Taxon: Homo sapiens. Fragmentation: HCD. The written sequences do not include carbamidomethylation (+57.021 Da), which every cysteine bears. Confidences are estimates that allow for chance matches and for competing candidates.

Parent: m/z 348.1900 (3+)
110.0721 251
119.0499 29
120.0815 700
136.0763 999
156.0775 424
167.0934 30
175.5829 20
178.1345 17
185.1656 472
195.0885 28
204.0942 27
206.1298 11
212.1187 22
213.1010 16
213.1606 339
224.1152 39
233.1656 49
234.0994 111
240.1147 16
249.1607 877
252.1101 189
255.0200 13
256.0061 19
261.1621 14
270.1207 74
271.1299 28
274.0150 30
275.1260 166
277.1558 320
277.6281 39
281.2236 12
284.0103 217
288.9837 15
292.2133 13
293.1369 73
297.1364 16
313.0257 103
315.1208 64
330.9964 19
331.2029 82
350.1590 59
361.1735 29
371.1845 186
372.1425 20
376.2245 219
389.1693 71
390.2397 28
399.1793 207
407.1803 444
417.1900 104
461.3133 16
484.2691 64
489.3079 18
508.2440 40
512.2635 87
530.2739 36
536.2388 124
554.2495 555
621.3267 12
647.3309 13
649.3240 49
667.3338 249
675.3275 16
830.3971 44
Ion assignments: y1 +H at 156.0775, y2 +H at 293.1369, y3 +G at 350.1590, y3²⁺ at 175.5829, y4 +G at 407.1803, y4²⁺ at 204.0942, y5 +F at 554.2495, y5²⁺ at 277.6281, y6 +L at 667.3338, y7 +Y at 830.3971, b2 +VL at 213.1606, b3 +Y at 376.2245, b4 +L at 489.3079, y2-H2O at 275.1260, y4-H2O at 389.1693, a2 at 185.1656, a4 at 461.3133, int GH-CO at 167.0934, int GH at 195.0885, int LF-CO at 233.1656, int LY-CO at 249.1607, int GGH at 252.1101, int LF at 261.1621, int LY at 277.1558, int LYL at 390.2397, int FGGH at 399.1793, imm(H) at 110.0721, imm(F) at 120.0815, imm(Y) at 136.0763
Candidate peptides: {"VLYLFGGHH": 0.99}
Mods: none
Monoisotopic mass: 1041.5396 Da
Precursor mass error: +8.2 ppm
Share of listed intensity explained: 80%
Bonds covered: 7 of 8
Protein's organism: Homo sapiens
Observed mass: 1041.548 Da